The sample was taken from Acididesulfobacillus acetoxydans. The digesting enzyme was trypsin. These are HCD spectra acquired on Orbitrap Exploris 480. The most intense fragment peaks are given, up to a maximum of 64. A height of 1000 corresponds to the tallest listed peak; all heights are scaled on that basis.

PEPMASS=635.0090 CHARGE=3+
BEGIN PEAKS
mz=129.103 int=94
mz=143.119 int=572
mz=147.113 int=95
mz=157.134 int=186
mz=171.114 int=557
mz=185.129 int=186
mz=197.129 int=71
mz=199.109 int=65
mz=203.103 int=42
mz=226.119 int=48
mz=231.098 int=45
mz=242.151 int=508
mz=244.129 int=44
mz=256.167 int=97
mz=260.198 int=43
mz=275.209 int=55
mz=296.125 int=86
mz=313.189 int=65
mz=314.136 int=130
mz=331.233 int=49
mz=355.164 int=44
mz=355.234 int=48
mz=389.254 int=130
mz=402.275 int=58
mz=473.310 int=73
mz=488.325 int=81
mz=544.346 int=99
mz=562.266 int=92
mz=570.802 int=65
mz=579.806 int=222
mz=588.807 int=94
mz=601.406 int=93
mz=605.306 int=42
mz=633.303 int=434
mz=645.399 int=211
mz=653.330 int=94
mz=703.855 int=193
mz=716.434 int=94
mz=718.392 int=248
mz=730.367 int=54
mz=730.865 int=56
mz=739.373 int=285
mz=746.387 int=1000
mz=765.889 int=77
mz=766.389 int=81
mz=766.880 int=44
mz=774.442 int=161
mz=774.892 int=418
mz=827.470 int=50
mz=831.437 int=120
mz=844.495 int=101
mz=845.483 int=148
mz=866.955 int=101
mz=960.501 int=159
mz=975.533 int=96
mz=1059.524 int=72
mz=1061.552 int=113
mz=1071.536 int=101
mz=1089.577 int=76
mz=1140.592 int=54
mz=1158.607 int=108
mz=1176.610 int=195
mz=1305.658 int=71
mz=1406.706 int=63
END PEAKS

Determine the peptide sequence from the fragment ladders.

The precursor ion (m/z 635.0090, charge 3+) has a neutral mass of 1902.005 Da.

Reading the y ions from the C-terminus, with water plus a proton (19.018) as the start:
y1 147.113: +128.095 = K
y2 275.209: +128.096 = K
y3 389.254: +114.045 = N
y4 488.325: +99.071 = V
y5 601.406: +113.081 = L/I
y6 716.434: +115.028 = D
y7 844.495: +128.061 = Q
y8 975.533: +131.038 = M
y9 1089.577: +114.044 = N
y10 1176.610: +87.033 = S
y11 1305.658: +129.048 = E
y12 1406.706: +101.048 = T
Step from the last y ion to MH+: 496.31 = an open gap

b ladder, read from the N-terminal end, beginning with a proton (1.007):
b2 171.114: +170.107 = a gap that could be A + V, or G + L/I
b3 242.151: +71.037 = A
b4 355.234: +113.083 = L/I
b? 1059.524: +704.290 = an open gap

b 355.234 plus y 1406.706 differs from the neutral mass plus two protons by 142.08 = perhaps A + A

These steps get as far as {170.107}AL{142.08}TESNMQDLVNKK, leaving the gaps open. L stands for leucine or isoleucine, which have the same mass.

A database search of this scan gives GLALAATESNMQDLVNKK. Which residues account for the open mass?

Gap 170.107 -> GL (170.106)
Gap 142.08 -> AA (142.074)
The peptide's calculated mass is 1901.988 Da.

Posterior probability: 0.99
Peaks accounted for:
- y(1) +K, 147.113
- y(2) +K, 275.209
- y(3) +N, 389.254
- y(4) +V, 488.325
- y(5) +L, 601.406
- y(6) +D, 716.434
- y(7) +Q, 844.495
- y(8) +M, 975.533
- y(9) +N, 1089.577
- y(10) +S, 1176.610
- y(10)^2, 588.807
- y(11) +E, 1305.658
- y(11)^2, 653.330
- y(12) +T, 1406.706
- y(12)^2, 703.855
- y(13)^2 +A, 739.373
- y(14)^2 +A, 774.892
- y(15)^2 +L, 831.437
- y(16)^2 +A, 866.955
- b(2) +GL, 171.114
- b(3) +A, 242.151
- b(4) +L, 355.234
- b(11), 1059.524
- y(1)-H2O, 129.103
- y(7)-NH3, 827.470
- y(10)-H2O, 1158.607
- y(10)-H2O^2, 579.806
- y(13)-H2O^2, 730.367
- y(13)-NH3^2, 730.865
- y(14)-H2O^2, 765.889
- a(2), 143.119
- int LA-CO, 157.134
- int LA, 185.129
- int TE-CO, 203.103
- int AAT-H2O, 226.119
- int TE, 231.098
- int AAT, 244.129
- int ALA, 256.167
- y(14)-H2O^2 M+1, 766.389
Probably mixed in: RFEEALPTDAETAAAALK/3 at m/z 635.34, with y(2) 260.198, y(3) 331.233, y(4) 402.275, y(5) 473.310, y(6) 544.346, b(4) 562.266, b(5) 633.303, y(7) 645.399, b(6) 746.387, y(8) 774.442, y(9) 845.483, y(10) 960.501, y(11) 1061.552